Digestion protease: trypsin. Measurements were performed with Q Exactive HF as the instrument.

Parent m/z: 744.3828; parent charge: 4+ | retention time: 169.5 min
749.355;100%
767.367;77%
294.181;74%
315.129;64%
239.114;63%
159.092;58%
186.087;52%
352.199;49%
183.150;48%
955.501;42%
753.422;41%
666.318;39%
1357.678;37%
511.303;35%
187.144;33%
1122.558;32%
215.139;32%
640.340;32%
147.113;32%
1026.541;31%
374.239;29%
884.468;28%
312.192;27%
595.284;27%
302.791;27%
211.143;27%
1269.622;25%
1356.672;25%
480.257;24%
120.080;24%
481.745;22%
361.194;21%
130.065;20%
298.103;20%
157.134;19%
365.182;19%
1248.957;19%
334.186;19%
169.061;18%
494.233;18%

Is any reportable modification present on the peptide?
Modifications to report: none.

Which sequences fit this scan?
THLQDATPLTLGQEISGWAAMLEHNIK
Confidence in the match: 99%

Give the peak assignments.
147.113	y1
159.092	Imm-W
183.150	PL-28 internal
186.087	GQ internal
187.144	LT-28 internal
211.143	PL internal
215.139	LT internal
239.114	b2
294.181	TPL-18 internal
312.192	TPL internal
315.129	QDA internal
334.186	b3-18
352.199	b3
374.239	y3
480.257	b4
494.233	HLQD internal
511.303	y4
595.284	b5
640.340	y5
666.318	b6
749.355	b7-18
753.422	y6
767.367	b7
884.468	y7
955.501	y8
1026.541	y9
1356.672	y12
1357.678	y12+i

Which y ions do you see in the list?
y1, y3, y4, y5, y6, y7, y8, y9 and y12.

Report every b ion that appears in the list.
b2, b3, b4, b5, b6 and b7.